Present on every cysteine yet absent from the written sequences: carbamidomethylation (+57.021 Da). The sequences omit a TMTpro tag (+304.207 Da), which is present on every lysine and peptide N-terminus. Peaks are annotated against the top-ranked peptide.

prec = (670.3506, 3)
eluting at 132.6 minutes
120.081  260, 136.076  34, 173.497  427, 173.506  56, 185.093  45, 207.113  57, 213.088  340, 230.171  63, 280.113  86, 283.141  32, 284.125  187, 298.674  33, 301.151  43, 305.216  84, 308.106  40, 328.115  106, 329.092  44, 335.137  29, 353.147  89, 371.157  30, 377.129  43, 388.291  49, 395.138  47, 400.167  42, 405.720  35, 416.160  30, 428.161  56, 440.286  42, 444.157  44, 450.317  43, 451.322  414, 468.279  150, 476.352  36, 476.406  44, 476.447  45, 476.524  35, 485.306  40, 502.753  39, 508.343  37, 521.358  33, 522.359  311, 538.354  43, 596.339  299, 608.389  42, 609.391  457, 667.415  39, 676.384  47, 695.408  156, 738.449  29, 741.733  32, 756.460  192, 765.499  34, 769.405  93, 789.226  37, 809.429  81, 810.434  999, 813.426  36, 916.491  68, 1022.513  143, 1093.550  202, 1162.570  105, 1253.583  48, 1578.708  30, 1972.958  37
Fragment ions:
b4 810.43
y3 609.39
y1 451.32
internal DP 213.09
y2 522.36
b2 596.34
imm. F 120.08
b7 1093.55
y4 756.46
internal PDA 284.13
b3 695.41
b1 468.28
b6 1022.51
internal DPD 328.12
internal CF-CO 280.11
tag ion 305.22
y5 916.49
b8 1253.58
internal CFS 395.14
internal DP-CO 185.09
internal PDAC 444.16
internal CFS-H2O 377.13
a1 440.29
internal CF 308.11
a3 667.42
imm. Y 136.08
y4-H2O 738.45
Best hit: YQVDPDACFSAK
Estimated confidence: almost certain, 99%
Competing matches: -
Elemental formula: C77[13C]14H139N17[15N]4O27S | Calculated mass: 2008.0221 Da | Precursor mass error: +3.9 ppm | Matched intensity: 70% | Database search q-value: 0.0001 | From protein: Non-selective voltage-gated ion channel VDAC1 (Vdac1, Q60932) | Location: 238-249

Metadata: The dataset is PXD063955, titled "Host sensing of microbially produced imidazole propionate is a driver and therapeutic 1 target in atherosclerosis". Species sampled: Mus musculus. Cleavage enzyme: trypsin. Instrument used: Orbitrap Fusion. Fragmentation used: HCD.